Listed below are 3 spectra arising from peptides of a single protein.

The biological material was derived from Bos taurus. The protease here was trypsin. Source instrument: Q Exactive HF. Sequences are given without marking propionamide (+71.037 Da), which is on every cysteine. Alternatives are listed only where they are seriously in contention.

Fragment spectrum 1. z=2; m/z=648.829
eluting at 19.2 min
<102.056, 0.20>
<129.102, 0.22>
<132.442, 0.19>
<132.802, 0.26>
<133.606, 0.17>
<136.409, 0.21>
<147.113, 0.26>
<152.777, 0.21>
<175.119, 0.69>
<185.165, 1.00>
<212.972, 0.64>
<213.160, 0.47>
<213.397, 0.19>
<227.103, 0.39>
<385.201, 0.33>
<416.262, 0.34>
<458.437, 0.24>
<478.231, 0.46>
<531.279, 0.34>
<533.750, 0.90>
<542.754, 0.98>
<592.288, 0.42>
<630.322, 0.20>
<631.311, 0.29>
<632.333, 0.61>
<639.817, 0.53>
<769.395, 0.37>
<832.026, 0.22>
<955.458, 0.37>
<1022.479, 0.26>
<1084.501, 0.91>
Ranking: {"LVEGEHTDAAVR": 0.99}
Interpreted peaks: 175.119 is y1+, 416.262 is y4+, 632.333 is y6+, 769.395 is y7+, 385.201 is y7++, 955.458 is y9+, 478.231 is y9++, 1084.501 is y10+, 542.754 is y10++, 592.288 is y11++, 213.160 is b2+, 533.750 is y10-H2O++, 185.165 is a2+, 102.056 is immonium E

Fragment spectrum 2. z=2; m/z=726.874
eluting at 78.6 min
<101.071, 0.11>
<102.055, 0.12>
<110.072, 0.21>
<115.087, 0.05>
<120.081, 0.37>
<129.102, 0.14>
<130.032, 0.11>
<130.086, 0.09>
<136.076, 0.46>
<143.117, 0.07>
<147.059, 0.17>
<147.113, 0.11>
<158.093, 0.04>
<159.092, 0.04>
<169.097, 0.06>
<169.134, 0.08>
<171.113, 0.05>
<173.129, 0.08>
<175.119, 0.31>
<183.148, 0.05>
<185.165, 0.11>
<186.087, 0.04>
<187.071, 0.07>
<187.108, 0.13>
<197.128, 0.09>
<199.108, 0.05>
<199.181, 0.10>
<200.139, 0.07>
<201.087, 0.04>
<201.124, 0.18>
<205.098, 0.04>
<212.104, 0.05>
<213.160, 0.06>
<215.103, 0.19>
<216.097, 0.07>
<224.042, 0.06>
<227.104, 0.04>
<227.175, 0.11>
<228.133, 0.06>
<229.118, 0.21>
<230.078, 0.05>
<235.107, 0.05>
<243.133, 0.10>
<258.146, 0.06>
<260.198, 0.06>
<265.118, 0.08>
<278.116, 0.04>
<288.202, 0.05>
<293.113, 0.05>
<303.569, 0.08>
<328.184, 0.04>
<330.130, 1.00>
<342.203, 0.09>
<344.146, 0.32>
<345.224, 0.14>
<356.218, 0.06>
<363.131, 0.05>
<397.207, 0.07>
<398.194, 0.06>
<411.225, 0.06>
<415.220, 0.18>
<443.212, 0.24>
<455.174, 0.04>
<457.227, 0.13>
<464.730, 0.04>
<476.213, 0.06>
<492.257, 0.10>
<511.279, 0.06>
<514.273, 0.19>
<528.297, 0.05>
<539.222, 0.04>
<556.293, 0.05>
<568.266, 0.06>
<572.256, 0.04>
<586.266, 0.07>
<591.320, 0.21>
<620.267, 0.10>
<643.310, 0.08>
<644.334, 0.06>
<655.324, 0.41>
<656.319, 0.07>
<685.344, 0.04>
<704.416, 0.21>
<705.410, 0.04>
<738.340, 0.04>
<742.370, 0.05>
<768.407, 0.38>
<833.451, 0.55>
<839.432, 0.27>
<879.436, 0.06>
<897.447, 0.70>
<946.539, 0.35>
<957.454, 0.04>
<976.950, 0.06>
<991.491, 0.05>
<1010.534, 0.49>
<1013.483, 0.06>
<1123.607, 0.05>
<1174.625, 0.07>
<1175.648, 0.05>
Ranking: {"VDDLLELYM[Oxidation]GIR": 0.99}
Interpreted peaks: 175.119 is y1+, 288.202 is y2+, 345.224 is y3+, 492.257 is y4+, 655.324 is y5+, 768.407 is y6+, 897.447 is y7+, 1010.534 is y8+, 1123.607 is y9+, 215.103 is b2+, 330.130 is b3+, 443.212 is b4+, 556.293 is b5+, 685.344 is b6+, 158.093 is y1-NH3+, 591.320 is y5-CH4SO+, 833.451 is y7-CH4SO+, 879.436 is y7-H2O+, 946.539 is y8-CH4SO+, 187.108 is a2+, 415.220 is a4+, 342.203 is int(DLL), 344.146 is int(DDL), 356.218 is int(LLE), 457.227 is int(DDLL), 102.055 is immonium E, 136.076 is immonium Y

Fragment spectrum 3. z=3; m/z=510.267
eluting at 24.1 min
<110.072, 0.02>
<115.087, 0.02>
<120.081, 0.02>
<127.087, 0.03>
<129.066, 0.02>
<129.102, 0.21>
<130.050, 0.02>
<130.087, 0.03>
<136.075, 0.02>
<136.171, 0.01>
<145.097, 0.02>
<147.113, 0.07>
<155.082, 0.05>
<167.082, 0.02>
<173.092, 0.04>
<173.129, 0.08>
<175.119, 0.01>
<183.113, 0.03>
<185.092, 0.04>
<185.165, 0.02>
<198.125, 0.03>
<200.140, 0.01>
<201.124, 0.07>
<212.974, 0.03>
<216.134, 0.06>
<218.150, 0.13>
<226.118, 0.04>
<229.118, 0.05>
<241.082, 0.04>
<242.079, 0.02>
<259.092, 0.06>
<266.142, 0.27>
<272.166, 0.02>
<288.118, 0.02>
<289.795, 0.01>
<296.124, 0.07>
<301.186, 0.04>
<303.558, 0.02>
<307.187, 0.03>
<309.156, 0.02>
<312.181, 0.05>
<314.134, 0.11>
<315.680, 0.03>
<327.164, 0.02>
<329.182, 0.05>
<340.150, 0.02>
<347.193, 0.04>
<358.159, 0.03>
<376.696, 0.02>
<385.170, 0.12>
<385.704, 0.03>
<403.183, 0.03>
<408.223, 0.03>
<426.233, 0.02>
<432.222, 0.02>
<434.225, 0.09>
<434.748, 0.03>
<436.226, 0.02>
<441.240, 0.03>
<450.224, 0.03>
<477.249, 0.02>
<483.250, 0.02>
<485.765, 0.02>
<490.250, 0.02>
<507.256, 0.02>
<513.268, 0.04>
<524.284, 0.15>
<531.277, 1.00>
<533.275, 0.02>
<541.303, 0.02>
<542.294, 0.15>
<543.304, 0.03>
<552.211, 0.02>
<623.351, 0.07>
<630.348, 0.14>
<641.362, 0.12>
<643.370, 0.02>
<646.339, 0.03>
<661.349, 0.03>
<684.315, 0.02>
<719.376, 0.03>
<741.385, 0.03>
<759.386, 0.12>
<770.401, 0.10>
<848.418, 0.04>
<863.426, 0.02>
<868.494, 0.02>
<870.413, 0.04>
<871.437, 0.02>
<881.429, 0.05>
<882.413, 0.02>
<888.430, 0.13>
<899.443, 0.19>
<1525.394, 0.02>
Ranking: {"SKGPATVEEVPSEAK": 0.99}
Interpreted peaks: 147.113 is y1+, 218.150 is y2+, 347.193 is y3+, 434.225 is y4+, 531.277 is y5+, 266.142 is y5++, 630.348 is y6+, 315.680 is y6++, 759.386 is y7+, 888.430 is y8+, 216.134 is b2+, 441.240 is b5+, 542.294 is b6+, 641.362 is b7+, 770.401 is b8+, 385.704 is b8++, 899.443 is b9+, 450.224 is b9++, 129.102 is y1-H2O+, 130.087 is y1-NH3+, 200.140 is y2-H2O+, 201.124 is y2-NH3+, 329.182 is y3-H2O+, 513.268 is y5-H2O+, 741.385 is y7-H2O+, 870.413 is y8-H2O+, 198.125 is b2-H2O+, 524.284 is b6-H2O+, 623.351 is b7-H2O+, 312.181 is b7-H2O++, 376.696 is b8-H2O++, 881.429 is b9-H2O+, 882.413 is b9-NH3+, 127.087 is int(GP-CO), 145.097 is int(AT-CO), 155.082 is int(GP), 167.082 is int(PS-H2O), 173.092 is int(AT), 185.092 is int(PS), 226.118 is int(GPA), 229.118 is int(VE), 241.082 is int(EE-H2O), 259.092 is int(EE), 288.118 is int(SEA), 296.124 is int(PSE-H2O), 314.134 is int(PSE), 327.164 is int(GPAT), 340.150 is int(VEE-H2O), 358.159 is int(VEE), 385.170 is int(PSEA)

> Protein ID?
PDZ domain-containing protein GIPC2 (GIPC2, Q1JQD4).

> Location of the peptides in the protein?
LVEGEHTDAAVR (19-30), SKGPATVEEVPSEAK (229-243), VDDLLELYMGIR (250-261).

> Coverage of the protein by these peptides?
Sequence coverage is 12% (39 of 313 residues).